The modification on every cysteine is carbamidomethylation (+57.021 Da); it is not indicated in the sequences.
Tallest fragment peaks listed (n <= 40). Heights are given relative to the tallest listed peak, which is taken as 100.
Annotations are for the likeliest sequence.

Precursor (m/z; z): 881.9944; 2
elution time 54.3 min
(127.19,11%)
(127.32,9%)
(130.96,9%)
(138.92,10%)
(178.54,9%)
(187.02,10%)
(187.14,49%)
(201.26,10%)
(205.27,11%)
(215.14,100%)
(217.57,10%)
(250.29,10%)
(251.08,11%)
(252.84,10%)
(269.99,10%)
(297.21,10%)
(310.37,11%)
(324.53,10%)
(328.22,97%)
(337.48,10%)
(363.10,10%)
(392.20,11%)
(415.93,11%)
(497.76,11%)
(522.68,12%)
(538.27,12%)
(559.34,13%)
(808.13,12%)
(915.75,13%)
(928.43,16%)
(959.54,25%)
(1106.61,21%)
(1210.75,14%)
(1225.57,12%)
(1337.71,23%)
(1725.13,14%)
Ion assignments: 559.34 (y5), 959.54 (y9), 1106.61 (y10), 215.14 (b2), 328.22 (b3), 187.14 (a2)
Best candidate: TLLVTEFGEITAIDIK
Estimated confidence: good, 90%
Alternatives: n/a
Modified residues: none; Formula: C81H135N17O26; Theoretical neutral mass: 1761.9764 Da; Error: -1.2 ppm; Explained intensity: 47%; Backbone bonds with an ion: 5 of 15; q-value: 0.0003; Neutral mass: 1761.974 Da

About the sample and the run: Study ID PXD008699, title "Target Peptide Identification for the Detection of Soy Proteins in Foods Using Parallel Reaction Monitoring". Sample origin: Glycine max. Experimental condition: material: seed (soy ingredient); extract: Tris-HCl urea DTT PVPP buffer, tryptic digest. Proteolysis was carried out with trypsin. Tandem mass spectra were obtained on Q Exactive by means of HCD fragmentation.